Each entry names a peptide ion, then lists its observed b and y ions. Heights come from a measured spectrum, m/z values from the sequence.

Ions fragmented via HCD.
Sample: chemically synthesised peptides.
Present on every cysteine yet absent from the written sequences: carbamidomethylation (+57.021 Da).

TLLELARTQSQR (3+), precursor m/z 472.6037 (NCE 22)
175.119 = 1 "y1"
215.139 = 15 "b2"
328.223 = 2 "b3"
388.212 = 1 "y6++"
390.210 = 1 "y3"
399.248 = 1 "b7++"
423.731 = 4 "y7++"
457.266 = 1 "b4"
480.273 = 9 "y8++"
518.268 = 1 "y4"
544.794 = 24 "y9++"
570.350 = 1 "b5"
601.336 = 100 "y10++"
619.316 = 1 "y5"
657.878 = 4 "y11++"

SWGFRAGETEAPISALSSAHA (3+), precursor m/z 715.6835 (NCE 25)
227.114 = 20 "y2"
274.119 = 29 "b2"
298.151 = 2 "y3"
331.140 = 3 "b3"
385.183 = 11 "y4"
446.209 = 2 "b8++"
472.215 = 31 "y5"
477.256 = 100 "y10++"
496.733 = 4 "b9++"
512.775 = 14 "y11++"
561.254 = 21 "b10++"
585.299 = 32 "y6"
596.773 = 24 "b11++"
634.310 = 5 "b5"
645.299 = 19 "b12++"
656.336 = 30 "y7"
701.841 = 5 "b13++"
705.347 = 2 "b6"
743.368 = 92 "y8"
745.357 = 9 "b14++"
762.368 = 2 "b7"
780.876 = 2 "b15++"
834.421 = 2 "y17++"
837.418 = 2 "b16++"
856.452 = 22 "y9"
880.934 = 1 "b17++"
891.411 = 14 "b8"
907.955 = 2 "y18++"
936.466 = 33 "y19++"
953.505 = 85 "y10"
992.458 = 6 "b9"
1024.542 = 9 "y11"
1121.501 = 33 "b10"
1153.585 = 1 "y12"
1192.538 = 87 "b11"
1402.675 = 2 "b13"

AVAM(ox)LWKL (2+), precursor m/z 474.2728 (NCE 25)
132.102 = 10 "y1"
171.113 = 49 "b2"
242.150 = 9 "b3"
260.197 = 26 "y2"
353.701 = 2 "y5++"
389.185 = 8 "b4"
389.220 = 29 "y6++"
408.725 = 5 "b7++"
438.754 = 7 "y7++"
446.276 = 14 "y3"
502.269 = 12 "b5"
559.360 = 14 "y4"
688.349 = 14 "b6"
706.396 = 15 "y5"
777.433 = 100 "y6"
816.444 = 3 "b7"
876.501 = 4 "y7"

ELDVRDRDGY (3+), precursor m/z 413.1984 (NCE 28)
182.081 = 12 "y1"
239.103 = 2 "y2"
243.134 = 1 "b2"
391.183 = 20 "y6++"
440.717 = 44 "y7++"
498.231 = 100 "y8++"
510.231 = 3 "y4"
554.773 = 6 "y9++"
625.258 = 5 "y5"

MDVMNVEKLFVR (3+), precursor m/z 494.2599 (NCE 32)
175.119 = 20 "y1"
247.075 = 47 "b2"
267.674 = 1 "y4++"
274.187 = 9 "y2"
331.721 = 4 "y5++"
346.143 = 15 "b3"
396.242 = 2 "y6++"
421.256 = 33 "y3"
445.777 = 9 "y7++"
477.184 = 1 "b4"
502.798 = 42 "y8++"
534.340 = 46 "y4"
568.318 = 90 "y9++"
591.227 = 1 "b5"
617.852 = 58 "y10++"
662.435 = 41 "y5"
675.366 = 100 "y11++"
690.295 = 1 "b6"
791.477 = 66 "y6"
890.546 = 29 "y7"
1004.589 = 41 "y8"
1135.629 = 16 "y9"

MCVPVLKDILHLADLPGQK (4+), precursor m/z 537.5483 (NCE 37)
147.113 = 22 "y1"
292.078 = 33 "b2"
332.193 = 15 "y3"
391.147 = 20 "b3"
429.246 = 100 "y4"
489.772 = 17 "y9++"
542.330 = 25 "y5"
586.349 = 33 "y16+++"
619.372 = 10 "y17+++"
657.357 = 18 "y6"
700.352 = 8 "b6"
724.417 = 10 "y13++"
728.394 = 49 "y7"
780.959 = 18 "y14++"
830.493 = 11 "y15++"
841.478 = 32 "y8"
879.020 = 21 "y16++"
978.537 = 30 "y9"
1056.558 = 7 "b9"
1091.621 = 16 "y10"

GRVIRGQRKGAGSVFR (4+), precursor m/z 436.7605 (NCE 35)
161.597 = 1 "y2++"
175.119 = 100 "y1"
211.132 = 6 "y3++"
214.130 = 18 "b2"
254.648 = 3 "y4++"
291.695 = 22 "b5++"
308.526 = 13 "b8+++"
313.198 = 15 "b3"
318.677 = 1 "y6++"
320.206 = 4 "b6++"
322.187 = 89 "y2"
351.225 = 19 "b9+++"
370.232 = 11 "b10+++"
384.235 = 8 "b7++"
393.911 = 4 "b11+++"
411.235 = 9 "y8++"
412.918 = 9 "b12+++"
421.256 = 48 "y3"
441.929 = 35 "b13+++"
462.286 = 23 "b8++"
474.952 = 38 "b14+++"
477.948 = 21 "y13+++"
489.286 = 4 "y9++"
508.288 = 26 "y4"
510.971 = 62 "y14+++"
523.974 = 20 "b15+++"
553.315 = 7 "y10++"
563.004 = 2 "y15+++"
565.309 = 45 "y5"
581.826 = 25 "y11++"
590.363 = 1 "b11++"
618.873 = 1 "b12++"
636.346 = 11 "y6"
662.389 = 3 "b13++"
693.368 = 18 "y7"
711.924 = 5 "b14++"
767.464 = 1 "b7"
821.463 = 6 "y8"

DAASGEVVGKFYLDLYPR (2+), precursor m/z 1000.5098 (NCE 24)
175.119 = 19 "y1"
272.172 = 21 "y2"
531.205 = 11 "b6"
548.319 = 100 "y4"
630.273 = 51 "b7"
729.341 = 39 "b8"
786.363 = 12 "b9"
871.959 = 36 "y15++"
939.493 = 17 "y7"
942.996 = 61 "y17++"
1086.562 = 42 "y8"
1271.678 = 72 "y10"
1370.747 = 42 "y11"
1452.701 = 42 "b14"

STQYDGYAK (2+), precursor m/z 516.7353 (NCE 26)
147.113 = 9 "y1"
189.087 = 47 "b2"
218.150 = 14 "y2"
317.146 = 5 "b3"
381.213 = 2 "y3"
422.695 = 19 "y7++"
438.235 = 27 "y4"
473.219 = 16 "y8++"
553.262 = 32 "y5"
716.325 = 100 "y6"
844.384 = 84 "y7"
945.431 = 2 "y8"

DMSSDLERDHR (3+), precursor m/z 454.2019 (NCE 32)
175.119 = 30 "y1"
247.075 = 8 "b2"
292.157 = 4 "y4++"
312.178 = 100 "y2"
334.107 = 1 "b3"
356.678 = 1 "y5++"
413.220 = 14 "y6++"
427.205 = 1 "y3"
470.733 = 4 "y7++"
514.249 = 20 "y8++"
557.765 = 81 "y9++"
934.393 = 1 "b8"

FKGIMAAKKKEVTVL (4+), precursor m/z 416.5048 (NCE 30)
132.102 = 100 "y1"
231.170 = 3 "y2"
276.171 = 24 "b2"
333.192 = 5 "b3"
444.600 = 6 "b12+++"
446.276 = 7 "b4"
463.283 = 5 "y13+++"
478.283 = 29 "b13+++"
511.306 = 25 "b14+++"
577.317 = 5 "b5"
616.863 = 4 "b11++"
648.354 = 6 "b6"
666.397 = 20 "b12++"
694.421 = 3 "y13++"
716.921 = 15 "b13++"
719.391 = 4 "b7"

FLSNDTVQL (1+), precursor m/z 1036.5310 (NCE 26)
260.160 = 33 "y2"
261.160 = 17 "b2"
348.192 = 12 "b3"
359.229 = 9 "y3"
460.277 = 6 "y4"
462.235 = 6 "b4"
575.304 = 6 "y5"
577.262 = 63 "b5"
678.309 = 59 "b6"
689.346 = 6 "y6"
776.378 = 22 "y7"
777.378 = 100 "b7"
905.436 = 59 "b8"

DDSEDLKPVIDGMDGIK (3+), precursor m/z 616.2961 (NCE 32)
147.113 = 27 "y1"
231.061 = 67 "b2"
260.197 = 5 "y2"
317.218 = 29 "y3"
318.093 = 13 "b3"
368.171 = 1 "y7++"
424.713 = 3 "y8++"
432.245 = 14 "y4"
447.136 = 5 "b4"
450.701 = 1 "b8++"
522.773 = 21 "y10++"
562.163 = 9 "b5"
563.286 = 7 "y5"
586.821 = 23 "y11++"
620.307 = 50 "y6"
643.363 = 5 "y12++"
675.247 = 9 "b6"
700.876 = 15 "y13++"
735.334 = 80 "y7"
765.398 = 8 "y14++"
808.914 = 29 "y15++"
848.418 = 43 "y8"
866.427 = 3 "y16++"
900.395 = 3 "b8"
947.487 = 11 "y9"
999.463 = 17 "b9"
1044.539 = 100 "y10"
1172.634 = 5 "y11"

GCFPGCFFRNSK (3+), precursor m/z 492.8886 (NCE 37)
147.113 = 35 "y1"
218.059 = 79 "b2"
234.145 = 7 "y2"
348.188 = 9 "y3"
365.128 = 5 "b3"
399.716 = 4 "y6++"
462.181 = 8 "b4"
479.732 = 15 "y7++"
504.289 = 13 "y4"
508.243 = 26 "y8++"
556.769 = 100 "y9++"
630.303 = 11 "y10++"
651.357 = 27 "y5"
798.426 = 39 "y6"
958.456 = 28 "y7"
1015.478 = 87 "y8"
1112.531 = 7 "y9"